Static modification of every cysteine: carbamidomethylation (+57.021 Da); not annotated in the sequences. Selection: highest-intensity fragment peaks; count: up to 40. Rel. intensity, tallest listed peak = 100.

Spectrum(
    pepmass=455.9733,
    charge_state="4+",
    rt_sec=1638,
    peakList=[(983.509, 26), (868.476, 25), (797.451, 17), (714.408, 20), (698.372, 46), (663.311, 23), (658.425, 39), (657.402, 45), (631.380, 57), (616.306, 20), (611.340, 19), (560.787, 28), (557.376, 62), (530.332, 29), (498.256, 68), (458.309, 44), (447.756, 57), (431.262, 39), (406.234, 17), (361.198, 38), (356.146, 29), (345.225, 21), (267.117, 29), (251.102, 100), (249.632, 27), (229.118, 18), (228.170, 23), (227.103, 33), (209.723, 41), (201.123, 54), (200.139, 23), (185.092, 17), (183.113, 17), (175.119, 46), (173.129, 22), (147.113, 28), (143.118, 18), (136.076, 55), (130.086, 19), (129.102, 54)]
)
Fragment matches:
175.119  y1
201.123  a2
229.118  b2
249.632  y3²⁺
361.198  y2
406.234  y6²⁺
498.256  y3
560.787  y9²⁺
611.340  y4
616.306  y10-NH3²⁺
698.372  y5
868.476  y7
983.509  y8
Plausible peptides:
1. VEGGETQHDGLSIHWR 99%
Chemical formula: C78H117N25O26 | Calculated mass: 1819.8602 Da | Intensity explained: 31% | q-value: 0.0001 | Source protein: Coatomer subunit delta (TGGT1_221522, S7UKG7) | Position in protein: 485-500 | Taxon: Toxoplasma gondii | Neutral mass: 1819.864 Da | Order taken from the database: V1-E2, G3-Q7

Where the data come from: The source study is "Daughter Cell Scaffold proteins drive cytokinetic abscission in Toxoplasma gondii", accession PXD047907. Sample source (organism): Toxoplasma gondii GT1. Tachyzoite lysates immunoprecipitated with anti-HA (Protein A beads); inputs urea/trypsin digested, IPs digested with iST kit (Trypsin/LysC); nanoLC C18 90 min gradient on Q Exactive HF, DDA top20 HCD. The sample: material: tachyzoites. The enzyme used for digestion was trypsin.